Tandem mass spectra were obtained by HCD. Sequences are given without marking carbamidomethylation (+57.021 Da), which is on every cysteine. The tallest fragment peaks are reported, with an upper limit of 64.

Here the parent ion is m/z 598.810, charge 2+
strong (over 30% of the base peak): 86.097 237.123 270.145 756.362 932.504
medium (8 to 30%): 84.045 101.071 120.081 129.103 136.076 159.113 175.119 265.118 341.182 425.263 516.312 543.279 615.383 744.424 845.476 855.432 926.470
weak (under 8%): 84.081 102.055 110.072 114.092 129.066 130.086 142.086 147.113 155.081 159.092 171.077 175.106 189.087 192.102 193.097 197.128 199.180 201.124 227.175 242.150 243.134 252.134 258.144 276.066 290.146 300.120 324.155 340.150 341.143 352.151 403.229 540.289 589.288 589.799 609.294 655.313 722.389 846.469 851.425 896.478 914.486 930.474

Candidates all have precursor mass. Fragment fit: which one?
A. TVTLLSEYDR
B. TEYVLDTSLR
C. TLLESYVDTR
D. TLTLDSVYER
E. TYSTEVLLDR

Final answer: E, TYSTEVLLDR.

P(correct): 0.99
Peak annotations:
immonium E-H2O: 84.045
immonium L/I: 86.097
immonium E: 102.055
immonium Y: 136.076
internal-ST-H2O: 171.077
y1: 175.119
internal-ST: 189.087
internal-LL-CO: 199.180
internal-LL: 227.175
a2: 237.123
b2: 265.118
y2: 290.146
a3: 324.155
b3: 352.151
y3: 403.229
y4: 516.312
y5: 615.383
y6: 744.424
y7: 845.476
y8-H2O: 914.486
y8: 932.504